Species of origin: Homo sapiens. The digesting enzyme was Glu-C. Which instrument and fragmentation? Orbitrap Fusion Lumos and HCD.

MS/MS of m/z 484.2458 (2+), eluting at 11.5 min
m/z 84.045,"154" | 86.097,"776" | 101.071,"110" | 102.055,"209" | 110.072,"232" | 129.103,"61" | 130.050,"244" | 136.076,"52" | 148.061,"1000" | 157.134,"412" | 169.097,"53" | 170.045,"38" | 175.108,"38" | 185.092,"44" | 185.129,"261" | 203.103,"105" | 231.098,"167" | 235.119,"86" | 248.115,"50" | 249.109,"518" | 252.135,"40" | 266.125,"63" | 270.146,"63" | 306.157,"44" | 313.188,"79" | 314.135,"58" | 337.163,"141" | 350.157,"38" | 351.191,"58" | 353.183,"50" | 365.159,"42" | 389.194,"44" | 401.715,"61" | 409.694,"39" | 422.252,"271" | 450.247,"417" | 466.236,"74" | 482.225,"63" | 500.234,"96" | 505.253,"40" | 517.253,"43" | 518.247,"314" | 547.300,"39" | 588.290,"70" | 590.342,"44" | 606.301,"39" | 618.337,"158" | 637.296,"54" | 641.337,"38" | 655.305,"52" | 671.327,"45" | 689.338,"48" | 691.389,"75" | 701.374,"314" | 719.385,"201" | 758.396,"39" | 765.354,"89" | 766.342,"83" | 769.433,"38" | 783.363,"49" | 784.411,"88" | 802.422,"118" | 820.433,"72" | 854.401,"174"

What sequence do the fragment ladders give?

In neutral form, the 2+ precursor at m/z 484.2458 has a mass of 966.477 Da.

y ions, from the C-terminus, starting at water plus a proton (19.018):
y1 148.061: +129.043 = E
y2 249.109: +101.048 = T
y3 350.157: +101.048 = T
y5 518.247: +168.090 = a gap that fits A + P (order open)
y6 655.305: +137.058 = H
y7 783.363: +128.058 = Q
y8 854.401: +71.038 = A
Remainder from the last y ion to MH+: 113.08 = L/I

b series, reading in from the N-terminus, initial value a proton (1.007):
b2 185.129: +184.122 = a gap that fits A + L/I (order open)
b3 313.188: +128.059 = Q
b4 450.247: +137.059 = H
b5 547.300: +97.053 = P
b6 618.337: +71.037 = A
b7 719.385: +101.048 = T
b8 820.433: +101.048 = T
Gap between the last b ion and the whole peptide (MH+, less water): 129.04 = E

The sequence assigned to this spectrum is LAQHPATTE, and its computed mass is 966.477 Da. The steps do not tell L from I, so the letters chosen there are not shown by the ladders.

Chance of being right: 0.99
Fragment ions: 84.045: imm. E-H2O, 86.097: imm. L/I, 101.071: imm. Q, 102.055: imm. E, 110.072: imm. H, 130.050: y1-H2O, 148.061: y1, 157.134: a2, 169.097: int(PA), 175.108: int(TT-CO), 185.092: int(TT-H2O), 185.129: b2, 203.103: int(TT), 231.098: y2-H2O, 235.119: int(HP), 249.109: y2, 252.135: int(PAT-H2O), 266.125: int(QH), 270.146: int(PAT), 306.157: int(HPA), 313.188: b3, 337.163: int(AQH), 350.157: y3, 351.191: b7-H2O++, 401.715: b8-H2O++, 422.252: a4, 450.247: b4, 500.234: y5-H2O, 518.247: y5, 547.300: b5, 590.342: a6, 618.337: b6, 637.296: y6-H2O, 655.305: y6, 691.389: a7, 701.374: b7-H2O, 719.385: b7, 765.354: y7-H2O, 766.342: y7-NH3, 783.363: y7, 802.422: b8-H2O, 820.433: b8, 854.401: y8